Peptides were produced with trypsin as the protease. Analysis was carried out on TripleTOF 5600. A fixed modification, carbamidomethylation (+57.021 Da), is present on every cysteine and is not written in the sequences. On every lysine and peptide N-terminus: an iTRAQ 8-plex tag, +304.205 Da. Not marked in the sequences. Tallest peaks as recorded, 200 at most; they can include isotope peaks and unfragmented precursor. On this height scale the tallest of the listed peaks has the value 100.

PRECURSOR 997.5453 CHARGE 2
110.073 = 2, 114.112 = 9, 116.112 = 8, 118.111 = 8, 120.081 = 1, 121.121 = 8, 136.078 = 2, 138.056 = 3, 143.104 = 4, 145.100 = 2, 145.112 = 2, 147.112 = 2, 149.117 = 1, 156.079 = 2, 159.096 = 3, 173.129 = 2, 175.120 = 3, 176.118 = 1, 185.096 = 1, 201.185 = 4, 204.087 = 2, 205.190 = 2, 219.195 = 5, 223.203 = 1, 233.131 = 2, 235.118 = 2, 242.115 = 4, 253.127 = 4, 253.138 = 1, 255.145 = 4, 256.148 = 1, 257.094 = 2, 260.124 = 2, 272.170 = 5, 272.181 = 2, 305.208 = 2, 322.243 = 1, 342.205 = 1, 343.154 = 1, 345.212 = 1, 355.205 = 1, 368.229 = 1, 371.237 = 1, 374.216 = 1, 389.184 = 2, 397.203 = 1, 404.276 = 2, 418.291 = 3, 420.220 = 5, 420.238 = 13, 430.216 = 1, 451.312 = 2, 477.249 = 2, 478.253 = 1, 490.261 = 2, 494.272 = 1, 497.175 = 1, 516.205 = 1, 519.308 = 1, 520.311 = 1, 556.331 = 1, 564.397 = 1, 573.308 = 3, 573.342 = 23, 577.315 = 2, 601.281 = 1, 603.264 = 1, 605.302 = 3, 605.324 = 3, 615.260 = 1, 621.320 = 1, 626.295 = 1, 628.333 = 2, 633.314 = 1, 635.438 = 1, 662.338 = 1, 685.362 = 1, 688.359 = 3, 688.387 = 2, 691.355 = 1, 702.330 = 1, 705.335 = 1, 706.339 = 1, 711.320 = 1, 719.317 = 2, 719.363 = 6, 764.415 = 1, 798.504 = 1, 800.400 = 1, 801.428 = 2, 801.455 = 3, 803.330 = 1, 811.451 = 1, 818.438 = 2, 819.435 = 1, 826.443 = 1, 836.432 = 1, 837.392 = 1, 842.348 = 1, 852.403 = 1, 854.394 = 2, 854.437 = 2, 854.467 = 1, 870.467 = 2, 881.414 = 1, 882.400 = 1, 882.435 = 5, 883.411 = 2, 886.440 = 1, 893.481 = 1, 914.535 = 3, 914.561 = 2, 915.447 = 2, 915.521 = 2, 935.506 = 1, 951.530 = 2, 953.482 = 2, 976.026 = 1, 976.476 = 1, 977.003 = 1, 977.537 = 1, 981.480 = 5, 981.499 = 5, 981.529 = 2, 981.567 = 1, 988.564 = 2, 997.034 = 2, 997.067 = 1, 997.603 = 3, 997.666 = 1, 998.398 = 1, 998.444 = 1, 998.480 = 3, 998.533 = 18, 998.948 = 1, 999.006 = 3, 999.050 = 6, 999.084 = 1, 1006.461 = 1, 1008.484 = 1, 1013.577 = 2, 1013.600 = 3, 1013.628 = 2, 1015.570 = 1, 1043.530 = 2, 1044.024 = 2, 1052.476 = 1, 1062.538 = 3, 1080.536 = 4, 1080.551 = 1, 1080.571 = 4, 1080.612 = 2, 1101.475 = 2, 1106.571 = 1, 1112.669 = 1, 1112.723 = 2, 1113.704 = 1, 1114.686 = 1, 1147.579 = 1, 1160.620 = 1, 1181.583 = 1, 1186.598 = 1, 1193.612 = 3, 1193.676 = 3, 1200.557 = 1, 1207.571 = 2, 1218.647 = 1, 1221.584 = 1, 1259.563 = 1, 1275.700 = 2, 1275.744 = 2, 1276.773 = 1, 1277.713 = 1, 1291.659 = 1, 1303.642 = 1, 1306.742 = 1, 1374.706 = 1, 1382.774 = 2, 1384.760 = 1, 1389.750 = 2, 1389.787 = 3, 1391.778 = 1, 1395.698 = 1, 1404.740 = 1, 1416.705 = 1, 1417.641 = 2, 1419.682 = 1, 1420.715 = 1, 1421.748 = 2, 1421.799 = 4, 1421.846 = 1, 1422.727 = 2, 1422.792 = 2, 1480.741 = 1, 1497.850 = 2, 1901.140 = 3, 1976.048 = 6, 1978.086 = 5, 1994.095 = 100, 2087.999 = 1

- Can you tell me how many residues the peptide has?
  Number of residues: 15.

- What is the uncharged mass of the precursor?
  1993.076 Da, found by subtracting 1.00728 from the m/z and multiplying the difference by 2.

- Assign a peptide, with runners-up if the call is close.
  DGQNYVVLLDSTLPR
Chance of being right: 0.99
Next best: none in contention

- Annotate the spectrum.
  175.120 → y1
272.170 → y2
573.342 → y5
688.359 → y6
801.455 → y7
914.535 → y8
1013.600 → y9
1112.669 → y10
1275.744 → y11
1389.787 → y12
420.238 → b1
605.324 → b3
719.363 → b4
882.435 → b5
981.499 → b6
1080.571 → b7
1193.676 → b8
1306.742 → b9
1421.748 → b10
255.145 → y2-NH3
368.229 → y3-NH3
702.330 → b4-NH3
1062.538 → b7-H2O
1404.740 → b10-NH3
577.315 → a3
854.437 → a5
988.564 → precursor-H2O^2
1994.095 → precursor
342.205 → internal LLD
136.078 → Y immonium
114.112 → reporter ion
116.112 → reporter ion
118.111 → reporter ion
121.121 → reporter ion
256.148 → y2-NH3 iso1

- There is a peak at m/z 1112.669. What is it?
  The peak at m/z 1112.669 comes from y10, that is, the last 10 residues (VVLLDSTLPR), charge 1+.

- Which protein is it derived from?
  Prealbumin-like fold domain-containing protein (A0ABI7XG29), residues 1164 to 1178; the same sequence is also encoded elsewhere (other genes: 7).

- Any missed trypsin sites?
  Zero missed sites.

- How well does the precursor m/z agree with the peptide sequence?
  A theoretical m/z of 997.5466 puts the error at -1.3 ppm.